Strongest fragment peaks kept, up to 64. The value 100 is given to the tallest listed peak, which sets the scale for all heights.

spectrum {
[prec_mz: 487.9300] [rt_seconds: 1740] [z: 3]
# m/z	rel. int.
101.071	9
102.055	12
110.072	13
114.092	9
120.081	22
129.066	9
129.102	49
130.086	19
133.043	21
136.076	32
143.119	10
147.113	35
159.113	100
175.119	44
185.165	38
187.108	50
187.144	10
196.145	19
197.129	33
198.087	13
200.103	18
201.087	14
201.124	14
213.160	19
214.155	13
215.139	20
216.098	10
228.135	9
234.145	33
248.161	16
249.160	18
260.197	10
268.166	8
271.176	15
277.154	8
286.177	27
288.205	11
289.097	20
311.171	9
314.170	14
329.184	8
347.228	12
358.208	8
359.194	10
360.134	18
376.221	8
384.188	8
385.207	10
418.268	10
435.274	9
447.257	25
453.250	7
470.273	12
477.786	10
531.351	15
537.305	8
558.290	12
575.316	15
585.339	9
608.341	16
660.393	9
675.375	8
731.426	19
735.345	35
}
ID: SVVINTLC(cam)QAQTK [0.99]
Mods: carbamidomethylation on C8 | Formula: C61H108N18O21S | Precursor mass error: +1.7 ppm | Intensity explained: 42% | From protein: Dynein axonemal heavy chain 10 (DNAH10, Q8IVF4) | Residues: 2120-2132 | Protein's organism: Homo sapiens | Stretches of unproven order: S1-V2, I4-L7
Assignments: 159.113 (a2) | 187.108 (b2) | 129.102 (y1-18) | 735.345 (y6) | 147.113 (y1) | 286.177 (b3) | 447.257 (y4) | 133.043 (imm(C(cam))) | 130.086 (y1-17) | 360.134 (int. C(cam)QA) | 248.161 (y2) | 575.316 (y5) | 558.290 (y5-17) | 359.194 (y3-17) | 101.071 (imm(Q)) | 311.171 (int. INT-18) | 376.221 (y3) | 329.184 (int. INT) | 358.208 (y3-18) | 268.166 (b3-18)

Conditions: Organism: Homo sapiens. Recorded for this sample: material: ejaculated spermatozoa. Digestion enzyme: trypsin. Fragmentation method: HCD.